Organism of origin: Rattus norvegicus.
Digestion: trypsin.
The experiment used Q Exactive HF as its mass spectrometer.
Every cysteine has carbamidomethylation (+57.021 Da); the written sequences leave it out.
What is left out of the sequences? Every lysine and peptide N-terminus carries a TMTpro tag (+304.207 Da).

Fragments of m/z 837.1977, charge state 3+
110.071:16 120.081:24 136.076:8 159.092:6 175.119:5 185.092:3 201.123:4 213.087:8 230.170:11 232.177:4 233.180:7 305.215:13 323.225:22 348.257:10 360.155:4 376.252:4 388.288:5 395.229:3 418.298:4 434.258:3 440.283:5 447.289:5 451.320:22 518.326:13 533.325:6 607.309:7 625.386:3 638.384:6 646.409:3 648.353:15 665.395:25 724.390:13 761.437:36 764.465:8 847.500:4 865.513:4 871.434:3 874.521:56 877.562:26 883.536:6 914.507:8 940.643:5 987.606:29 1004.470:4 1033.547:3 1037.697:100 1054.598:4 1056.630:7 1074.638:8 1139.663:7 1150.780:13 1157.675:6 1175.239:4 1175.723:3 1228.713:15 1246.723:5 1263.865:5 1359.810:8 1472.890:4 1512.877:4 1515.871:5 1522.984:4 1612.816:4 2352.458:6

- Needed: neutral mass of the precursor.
  2508.571 Da [(m/z − 1.00728) × 3].

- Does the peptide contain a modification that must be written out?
  No, nothing to report.

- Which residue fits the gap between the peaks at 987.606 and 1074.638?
  Difference 87.032, in line with serine (S) (residue mass 87.032).

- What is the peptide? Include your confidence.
  EVDILISTALIPGKK
Probability: 99%

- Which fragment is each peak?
  m/z 1037.697: y4
m/z 874.521: b5
m/z 761.437: b4
m/z 987.606: b6
m/z 451.320: y1
m/z 1228.713: b9-H2O
m/z 648.353: b3
m/z 305.215: intact tag
m/z 1150.780: y5
m/z 1074.638: b7
m/z 1359.810: b10
m/z 1056.630: b7-H2O
m/z 1157.675: b8-H2O
m/z 533.325: b2
m/z 940.643: y3
m/z 1246.723: b9
m/z 1263.865: y6
m/z 1522.984: y9
m/z 201.123: internal IS
m/z 1472.890: b11
m/z 434.258: b1